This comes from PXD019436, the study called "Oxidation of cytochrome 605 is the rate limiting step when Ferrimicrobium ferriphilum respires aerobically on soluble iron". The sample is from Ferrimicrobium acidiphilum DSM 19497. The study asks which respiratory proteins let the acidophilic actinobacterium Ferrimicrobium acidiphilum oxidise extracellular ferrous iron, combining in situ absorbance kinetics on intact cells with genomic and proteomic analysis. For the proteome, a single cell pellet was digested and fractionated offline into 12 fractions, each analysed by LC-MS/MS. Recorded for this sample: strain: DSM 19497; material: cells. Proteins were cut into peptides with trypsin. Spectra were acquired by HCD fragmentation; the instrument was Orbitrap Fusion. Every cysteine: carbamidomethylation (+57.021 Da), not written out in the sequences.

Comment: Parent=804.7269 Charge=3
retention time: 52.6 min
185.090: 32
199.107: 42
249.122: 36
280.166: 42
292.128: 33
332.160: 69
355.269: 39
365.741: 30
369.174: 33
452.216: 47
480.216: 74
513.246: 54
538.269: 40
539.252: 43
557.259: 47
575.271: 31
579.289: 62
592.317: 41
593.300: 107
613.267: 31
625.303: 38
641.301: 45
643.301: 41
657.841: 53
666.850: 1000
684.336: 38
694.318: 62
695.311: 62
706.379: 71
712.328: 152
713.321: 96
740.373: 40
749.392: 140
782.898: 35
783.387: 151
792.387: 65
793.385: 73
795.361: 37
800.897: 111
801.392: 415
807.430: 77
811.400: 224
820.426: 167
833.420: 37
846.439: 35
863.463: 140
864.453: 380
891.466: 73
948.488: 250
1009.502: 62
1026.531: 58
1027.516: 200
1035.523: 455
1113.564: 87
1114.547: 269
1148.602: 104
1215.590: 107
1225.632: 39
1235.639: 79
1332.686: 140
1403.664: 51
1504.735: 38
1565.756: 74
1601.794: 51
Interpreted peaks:
ion	m/z
y_4	480.216
y_5 +I	593.300
y_6 +I	706.379
y_7 +T	807.430
y_8 +G	864.453
y_9 +Y	1027.516
y_10 +S	1114.547
y_11 +T	1215.590
y_13 +ST	1403.664
y_14 +T	1504.735
y_15 +P	1601.794
y_15++	801.392
b_5	641.301
b_6 +A	712.328
b_7 +V	811.400
b_9 +PT	1009.502
y_8-H2O	846.439
y_15-H2O++	792.387
b_3-H2O	332.160
b_6-H2O	694.318
b_6-NH3	695.311
b_7-H2O	793.385
a_6	684.336
int. PTSTTS	575.271
Putative IDs:
- VSYYQAVPTSTTSYGTIIN(deam)SMK: 95%
Modifications: deamidation on N19; Molecular formula: C107H166N24O37S; Monoisotopic mass: 2411.1566 Da; Bonds covered: 13 of 21; Observed mass: 2411.159 Da